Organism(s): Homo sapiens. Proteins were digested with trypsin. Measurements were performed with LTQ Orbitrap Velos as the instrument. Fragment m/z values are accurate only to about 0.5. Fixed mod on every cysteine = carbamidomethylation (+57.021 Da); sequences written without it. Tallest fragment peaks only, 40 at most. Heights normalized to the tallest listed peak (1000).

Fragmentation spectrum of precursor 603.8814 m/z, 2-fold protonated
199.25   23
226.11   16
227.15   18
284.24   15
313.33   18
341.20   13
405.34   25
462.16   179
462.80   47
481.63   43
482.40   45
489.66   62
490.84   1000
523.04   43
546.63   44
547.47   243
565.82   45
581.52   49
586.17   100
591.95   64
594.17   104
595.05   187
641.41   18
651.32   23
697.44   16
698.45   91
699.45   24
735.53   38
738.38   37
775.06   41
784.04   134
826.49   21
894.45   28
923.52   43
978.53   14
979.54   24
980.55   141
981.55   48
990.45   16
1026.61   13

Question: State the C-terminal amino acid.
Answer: That is arginine (R).

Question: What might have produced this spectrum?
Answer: ILGPQGNTIK(+4)R(+6) (prob. 99%)

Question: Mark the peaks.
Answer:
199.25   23 a2
226.11   16 ?
227.15   18 b2
284.24   15 ?
313.33   18 ?
341.20   13 ?
405.34   25 ?
462.16   179 y8^2
462.80   47 ?
481.63   43 ?
482.40   45 ?
489.66   62 ?
490.84   1000 y9^2
523.04   43 ?
546.63   44 ?
547.47   243 y10^2
565.82   45 ?
581.52   49 ?
586.17   100 ?
591.95   64 ?
594.17   104 ?
595.05   187 precursor-H2O^2
641.41   18 ?
651.32   23 ?
697.44   16 ?
698.45   91 y6
699.45   24 y6 isotope
735.53   38 ?
738.38   37 ?
775.06   41 ?
784.04   134 ?
826.49   21 y7
894.45   28 b9
923.52   43 y8
978.53   14 ?
979.54   24 ?
980.55   141 y9
981.55   48 y9 isotope
990.45   16 ?
1026.61   13 b10

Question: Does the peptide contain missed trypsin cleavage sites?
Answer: Zero missed sites.

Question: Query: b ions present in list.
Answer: b2, b9 and b10.

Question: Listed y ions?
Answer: y6, y7, y8, y9 and y10.